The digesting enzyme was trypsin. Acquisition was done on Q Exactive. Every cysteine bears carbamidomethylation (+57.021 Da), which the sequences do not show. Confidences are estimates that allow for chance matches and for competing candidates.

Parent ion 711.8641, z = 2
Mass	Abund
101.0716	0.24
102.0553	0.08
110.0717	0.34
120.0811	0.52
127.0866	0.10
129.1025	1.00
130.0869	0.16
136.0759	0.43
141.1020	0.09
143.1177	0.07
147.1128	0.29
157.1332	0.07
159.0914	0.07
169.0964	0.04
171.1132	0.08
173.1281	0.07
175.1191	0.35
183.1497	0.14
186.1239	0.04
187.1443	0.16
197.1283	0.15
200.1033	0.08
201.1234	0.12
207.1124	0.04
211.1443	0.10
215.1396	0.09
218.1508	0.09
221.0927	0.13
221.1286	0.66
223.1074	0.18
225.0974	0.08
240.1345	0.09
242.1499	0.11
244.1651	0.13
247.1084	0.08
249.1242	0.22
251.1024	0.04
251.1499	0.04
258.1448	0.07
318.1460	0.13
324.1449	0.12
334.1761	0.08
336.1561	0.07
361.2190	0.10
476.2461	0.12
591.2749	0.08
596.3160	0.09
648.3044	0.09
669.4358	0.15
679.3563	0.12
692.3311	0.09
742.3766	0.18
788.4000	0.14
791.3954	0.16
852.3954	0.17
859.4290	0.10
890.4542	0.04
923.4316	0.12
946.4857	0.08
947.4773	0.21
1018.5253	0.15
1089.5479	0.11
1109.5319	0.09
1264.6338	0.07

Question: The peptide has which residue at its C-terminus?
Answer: Residue: arginine (R).

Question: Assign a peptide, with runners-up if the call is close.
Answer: YGLAAGVVTN(+0.98)DVSR
Estimated confidence: high

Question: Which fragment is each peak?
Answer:
ion	m/z
y1	175.1191
y3	361.2190
y5	591.2749
y6	692.3311
y7	791.3954
y8	890.4542
y10	1018.5253
y11	1089.5479
b2	221.0927
b3	334.1761
b5	476.2461
b10	947.4773
int(AAG)	200.1033
int(GLA)	242.1499
imm Y	136.0759

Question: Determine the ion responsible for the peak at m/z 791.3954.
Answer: For m/z 791.3954, the assignment is y7: the last 7 residues (VTNDVSR), charge 1+.

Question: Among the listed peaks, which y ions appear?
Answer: y1, y3, y5, y6, y7, y8, y10 and y11.